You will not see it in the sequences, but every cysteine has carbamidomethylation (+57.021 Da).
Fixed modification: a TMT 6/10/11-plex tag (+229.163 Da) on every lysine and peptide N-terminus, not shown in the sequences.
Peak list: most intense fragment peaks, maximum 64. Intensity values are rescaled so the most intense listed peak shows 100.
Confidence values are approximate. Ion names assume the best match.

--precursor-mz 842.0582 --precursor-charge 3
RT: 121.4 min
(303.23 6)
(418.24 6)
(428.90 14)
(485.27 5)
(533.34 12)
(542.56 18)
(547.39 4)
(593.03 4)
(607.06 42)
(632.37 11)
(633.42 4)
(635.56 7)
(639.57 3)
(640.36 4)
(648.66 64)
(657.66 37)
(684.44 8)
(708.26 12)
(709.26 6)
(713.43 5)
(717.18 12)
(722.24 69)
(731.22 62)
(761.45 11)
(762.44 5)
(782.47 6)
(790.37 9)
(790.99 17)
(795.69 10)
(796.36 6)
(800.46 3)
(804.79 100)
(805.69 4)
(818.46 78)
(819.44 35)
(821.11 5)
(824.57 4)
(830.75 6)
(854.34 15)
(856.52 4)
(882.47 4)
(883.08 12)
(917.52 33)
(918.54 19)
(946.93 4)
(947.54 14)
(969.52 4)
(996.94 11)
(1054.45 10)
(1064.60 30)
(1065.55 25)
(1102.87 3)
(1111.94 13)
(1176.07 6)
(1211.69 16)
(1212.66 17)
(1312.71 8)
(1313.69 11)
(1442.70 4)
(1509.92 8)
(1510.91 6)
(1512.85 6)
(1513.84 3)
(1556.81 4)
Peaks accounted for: {"303.23": "y3", "418.24": "y4", "533.34": "y5", "632.37": "y6", "761.45": "y7", "818.46": "y8", "917.52": "y9", "1064.60": "y10", "1211.69": "y11", "1312.71": "y12", "547.39": "b3", "684.44": "b4", "856.52": "b6", "428.90": "b6++", "969.52": "b7", "485.27": "b7++", "542.56": "b8++", "1212.66": "b9", "1313.69": "b10", "657.66": "b10++", "731.22": "b11++", "804.79": "b12++", "854.34": "b13++", "882.47": "b14++", "946.93": "b15++", "996.94": "b16++", "1054.45": "b17++", "1111.94": "b18++", "800.46": "y8-H2O", "1442.70": "b11-H2O", "795.69": "b12-H2O++", "633.42": "y6 iso1", "762.44": "y7 iso1", "819.44": "y8 iso1", "918.54": "y9 iso1"}
Putative IDs: {"N[Ammonia-loss]GYHGDLNETFFVGEVDDGAR": "70%"}
Precursor neutral mass: 2523.153 Da

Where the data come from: The sample originates from Homo sapiens. Sample conditions: run type: fraction series; strain: Jurkat; material: cells; health: T-cell acute lymphoblastic leukemia cell line; time: 4 hours; tmt channels: vehicle (DMSO) x3, ALV1 1 µM, ALV2 1 µM; fraction: 12. The digestion used trypsin. Peptides were fragmented with CID and the spectra were recorded on Orbitrap Fusion Lumos. Low-resolution MS/MS; allow 0.5 m/z on fragment masses.